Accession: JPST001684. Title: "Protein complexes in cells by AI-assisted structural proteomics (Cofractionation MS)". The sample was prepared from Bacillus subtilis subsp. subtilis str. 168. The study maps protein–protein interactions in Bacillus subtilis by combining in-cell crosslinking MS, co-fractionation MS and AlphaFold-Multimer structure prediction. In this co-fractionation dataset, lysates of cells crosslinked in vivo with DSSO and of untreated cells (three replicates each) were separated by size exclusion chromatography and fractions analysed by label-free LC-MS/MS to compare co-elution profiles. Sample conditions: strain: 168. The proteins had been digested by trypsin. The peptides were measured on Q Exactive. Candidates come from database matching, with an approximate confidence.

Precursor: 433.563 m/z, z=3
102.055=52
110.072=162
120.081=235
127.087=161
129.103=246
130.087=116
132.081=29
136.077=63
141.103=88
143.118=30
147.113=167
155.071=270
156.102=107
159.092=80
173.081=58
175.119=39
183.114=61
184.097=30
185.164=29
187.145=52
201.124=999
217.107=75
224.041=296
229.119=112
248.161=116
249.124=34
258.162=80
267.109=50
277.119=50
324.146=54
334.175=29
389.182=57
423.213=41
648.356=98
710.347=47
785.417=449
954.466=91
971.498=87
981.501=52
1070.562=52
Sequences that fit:
- DIVWHEASITK | 99%
Share of listed intensity explained: 60% | Bonds covered: 6 of 10 | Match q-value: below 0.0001 | Organism: Bacillus subtilis | Order not shown by the fragments: D1-I2, E6-I9
Fragment annotation:
- imm(E), 102.055
- imm(H), 110.072
- y1-H2O, 129.103
- y1-NH3, 130.087
- y1, 147.113
- imm(W), 159.092
- a2, 201.124
- b2, 229.119
- y2, 248.161
- int HE, 267.109
- int WH, 324.146
- int VWH, 423.213
- y6, 648.356
- y7, 785.417
- y8-NH3, 954.466
- y8, 971.498
- y9, 1070.562